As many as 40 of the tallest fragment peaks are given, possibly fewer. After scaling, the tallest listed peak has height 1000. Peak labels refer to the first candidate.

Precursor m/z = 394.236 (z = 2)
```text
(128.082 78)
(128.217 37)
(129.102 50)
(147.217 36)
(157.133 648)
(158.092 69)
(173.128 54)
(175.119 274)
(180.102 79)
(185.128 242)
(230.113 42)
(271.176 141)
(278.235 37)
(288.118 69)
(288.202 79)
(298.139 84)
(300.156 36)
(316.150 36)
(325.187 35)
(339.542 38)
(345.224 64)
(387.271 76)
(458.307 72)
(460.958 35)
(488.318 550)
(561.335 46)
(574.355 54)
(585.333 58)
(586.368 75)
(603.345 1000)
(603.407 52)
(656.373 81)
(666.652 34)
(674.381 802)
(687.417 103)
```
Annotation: 157.133 is a2; 158.092 is y1-NH3; 175.119 is y1; 185.128 is b2; 271.176 is y2-NH3; 288.118 is int ADT; 288.202 is y2; 298.139 is int DTV-H2O; 300.156 is b3; 316.150 is int DTV; 387.271 is y3; 488.318 is y4; 585.333 is y5-H2O; 603.345 is y5; 656.373 is y6-H2O; 674.381 is y6
Hits:
  LADTVIR: possible, 50%
  LADTVLR: possible, 50%
I/L variants: identical fragment masses.

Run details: organism=Marchantia polymorpha. The digest was prepared with trypsin. Peptides were fragmented with HCD and the spectra were recorded on Orbitrap Exploris 480.